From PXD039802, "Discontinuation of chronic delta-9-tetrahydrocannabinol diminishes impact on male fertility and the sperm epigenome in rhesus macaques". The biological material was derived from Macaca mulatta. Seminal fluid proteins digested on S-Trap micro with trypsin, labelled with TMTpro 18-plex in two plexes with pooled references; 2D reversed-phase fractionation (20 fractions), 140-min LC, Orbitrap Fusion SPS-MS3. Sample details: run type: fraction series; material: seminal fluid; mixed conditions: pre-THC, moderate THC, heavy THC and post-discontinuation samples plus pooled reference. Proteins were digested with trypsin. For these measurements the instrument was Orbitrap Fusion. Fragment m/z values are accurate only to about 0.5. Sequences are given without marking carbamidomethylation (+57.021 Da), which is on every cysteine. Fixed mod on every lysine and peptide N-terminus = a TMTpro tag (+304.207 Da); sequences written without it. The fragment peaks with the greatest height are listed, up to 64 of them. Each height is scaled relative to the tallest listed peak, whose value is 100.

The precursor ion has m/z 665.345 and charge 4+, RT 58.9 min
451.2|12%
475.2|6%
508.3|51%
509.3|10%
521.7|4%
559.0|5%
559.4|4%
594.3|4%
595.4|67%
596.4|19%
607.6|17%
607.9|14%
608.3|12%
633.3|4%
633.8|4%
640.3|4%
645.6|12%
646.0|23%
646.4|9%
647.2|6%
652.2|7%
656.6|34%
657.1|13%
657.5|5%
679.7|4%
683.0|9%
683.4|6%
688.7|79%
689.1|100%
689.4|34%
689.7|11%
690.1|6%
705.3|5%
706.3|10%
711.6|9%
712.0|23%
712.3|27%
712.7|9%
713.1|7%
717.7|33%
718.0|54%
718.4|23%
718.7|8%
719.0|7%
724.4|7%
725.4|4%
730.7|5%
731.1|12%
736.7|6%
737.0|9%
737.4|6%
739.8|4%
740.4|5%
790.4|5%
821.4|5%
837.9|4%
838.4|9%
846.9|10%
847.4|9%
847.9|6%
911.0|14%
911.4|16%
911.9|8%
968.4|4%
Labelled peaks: 451.2 (y1 +K); 508.3 (y2 +G); 595.4 (y3 +S); 724.4 (y4 +E); 838.4 (y5 +N); 705.3 (b4); 739.8 (b10 2+); 790.4 (b11 2+ +T); 846.9 (b12 2+ +L); 911.4 (b13 2+ +Q); 607.9 (b13 3+); 689.1 (b15 3+ +NE); 718.0 (b16 3+ +S); 737.0 (b17 3+ +G); 509.3 (y2 isotope); 596.4 (y3 isotope)
Peptide call: TPSDHHNWQATLQNESGK
Chance of being right: 0.99
Could also be: n/a
Modifications: only the fixed ones
Molecular formula: C102[13C]14H178N30[15N]4O37
Monoisotopic mass: 2657.3443 Da
Intensity explained: 41%
Bond coverage: 9 of 17
Neutral mass: 2657.351 Da